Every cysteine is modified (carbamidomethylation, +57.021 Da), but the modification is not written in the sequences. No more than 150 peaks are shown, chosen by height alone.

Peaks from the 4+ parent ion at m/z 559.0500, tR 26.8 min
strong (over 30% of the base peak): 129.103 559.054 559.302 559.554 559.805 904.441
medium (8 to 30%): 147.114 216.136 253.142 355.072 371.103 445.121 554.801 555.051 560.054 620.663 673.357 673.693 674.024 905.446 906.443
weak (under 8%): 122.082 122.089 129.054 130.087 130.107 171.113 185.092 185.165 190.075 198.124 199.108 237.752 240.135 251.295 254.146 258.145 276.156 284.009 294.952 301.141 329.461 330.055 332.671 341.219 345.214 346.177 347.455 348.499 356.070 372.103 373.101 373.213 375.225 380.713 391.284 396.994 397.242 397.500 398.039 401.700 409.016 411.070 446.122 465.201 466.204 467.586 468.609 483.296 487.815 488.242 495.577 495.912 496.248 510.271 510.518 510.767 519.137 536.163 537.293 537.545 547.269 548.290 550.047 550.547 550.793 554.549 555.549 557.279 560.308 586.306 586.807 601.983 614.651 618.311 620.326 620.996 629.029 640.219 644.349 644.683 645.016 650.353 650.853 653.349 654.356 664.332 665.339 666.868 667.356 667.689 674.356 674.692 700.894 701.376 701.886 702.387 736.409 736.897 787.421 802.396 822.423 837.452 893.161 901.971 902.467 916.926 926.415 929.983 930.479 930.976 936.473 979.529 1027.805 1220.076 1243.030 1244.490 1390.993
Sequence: SKSKETTATKNRVPSAGDVEK, 99%
Modified residues: none | Formula: C92H161N29O35 | Precursor error: -0.0 ppm | Intensity explained: 62% | Bond coverage: 16 of 20 | Protein: Mitochondrial import receptor subunit TOM34 (TOMM34, Q15785) | Measured neutral mass: 2232.171 Da | Order not fixed by the main ion series: N11-R12, P14-S15, G17-D18
Ions assigned: 129.103 is y1-18 | 130.087 is y1-17 | 130.107 is y1-18 isotope | 147.114 is y1 | 198.124 is b2-18 | 199.108 is b2-17 | 216.136 is b2 | 258.145 is y2-18 | 276.156 is y2 | 301.141 is y6-17(2+) | 375.225 is y3 | 401.700 is y8(2+) | 467.586 is y13(3+) | 537.293 is y20(4+) | 547.269 is y5 | 554.549 is prec-18(4+) | 554.801 is prec-17(4+) | 555.051 is prec-17(4+) isotope | 559.054 is prec(4+) | 559.302 is prec(4+) isotope | 559.554 is prec(4+) 2nd isotope | 559.805 is prec(4+) 3rd isotope | 586.306 is y11(2+) | 586.807 is y11(2+) isotope | 618.311 is y6 | 620.326 is b18(3+) | 620.663 is b18(3+) isotope | 620.996 is b18(3+) 2nd isotope | 644.349 is y18(3+) | 644.683 is y18(3+) isotope | 645.016 is y18(3+) 2nd isotope | 650.353 is y12(2+) | 650.853 is y12(2+) isotope | 653.349 is b19(3+) | 666.868 is b12(2+) | 673.357 is y19(3+) | 673.693 is y19(3+) isotope | 674.024 is y19(3+) 2nd isotope | 674.356 is y19(3+) 3rd isotope | 700.894 is y13(2+) | 736.409 is y14(2+) | 802.396 is y8 | 837.452 is y16(2+) | 901.971 is y17(2+) | 902.467 is y17(2+) isotope | 929.983 is b18(2+) | 930.479 is b18(2+) isotope | 930.976 is b18(2+) 2nd isotope | 979.529 is b19(2+)

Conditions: Sample source (organism): Homo sapiens. Enzyme used for proteolysis: trypsin. The data were collected using HCD fragmentation.